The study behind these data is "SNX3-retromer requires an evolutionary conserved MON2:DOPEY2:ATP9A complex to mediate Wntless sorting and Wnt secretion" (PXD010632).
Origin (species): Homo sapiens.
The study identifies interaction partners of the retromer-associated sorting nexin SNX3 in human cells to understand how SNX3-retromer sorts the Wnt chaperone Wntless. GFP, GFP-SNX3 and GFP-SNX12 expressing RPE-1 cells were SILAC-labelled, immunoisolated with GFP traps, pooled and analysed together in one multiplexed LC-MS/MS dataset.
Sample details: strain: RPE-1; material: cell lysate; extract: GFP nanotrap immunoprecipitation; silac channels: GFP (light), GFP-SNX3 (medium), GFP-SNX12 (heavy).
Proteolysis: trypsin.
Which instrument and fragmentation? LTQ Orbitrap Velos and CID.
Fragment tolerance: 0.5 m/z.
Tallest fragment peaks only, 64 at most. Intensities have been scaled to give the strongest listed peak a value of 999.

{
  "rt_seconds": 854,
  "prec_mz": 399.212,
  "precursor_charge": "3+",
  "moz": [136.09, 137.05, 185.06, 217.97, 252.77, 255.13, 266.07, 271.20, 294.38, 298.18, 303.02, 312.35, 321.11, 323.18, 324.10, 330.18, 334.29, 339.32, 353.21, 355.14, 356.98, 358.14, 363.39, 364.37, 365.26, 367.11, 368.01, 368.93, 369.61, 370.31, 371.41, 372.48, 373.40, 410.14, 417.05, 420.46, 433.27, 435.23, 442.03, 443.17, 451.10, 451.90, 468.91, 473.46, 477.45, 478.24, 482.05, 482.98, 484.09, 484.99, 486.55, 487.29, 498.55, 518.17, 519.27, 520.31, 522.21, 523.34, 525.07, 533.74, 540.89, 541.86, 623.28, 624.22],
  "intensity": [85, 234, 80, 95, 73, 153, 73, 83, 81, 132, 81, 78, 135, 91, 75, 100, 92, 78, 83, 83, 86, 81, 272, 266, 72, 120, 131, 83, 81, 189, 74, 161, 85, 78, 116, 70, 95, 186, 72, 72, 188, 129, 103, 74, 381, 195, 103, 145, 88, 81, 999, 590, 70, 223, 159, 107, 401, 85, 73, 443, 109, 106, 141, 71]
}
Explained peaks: 185.06 y(1) | 298.18 y(2) | 435.23 y(3) | 522.21 y(4) | 623.28 y(5) | 312.35 y(5)^2 | 451.10 y(7)^2 | 486.55 y(8)^2 | 410.14 b(4) | 136.09 imm Y | 523.34 y(4) iso1 | 624.22 y(5) iso1
What it could be: {"SK[Label:13C(6)15N(2)]ADYTSHLR[Label:13C(6)15N(4)]": "very high"}
Mods: a heavy SILAC label on K2 and a heavy SILAC label on R10
Matched intensity: 27%
Bonds covered: 8 of 9
Organism: Homo sapiens
Order not fixed by the main ion series: S1-K2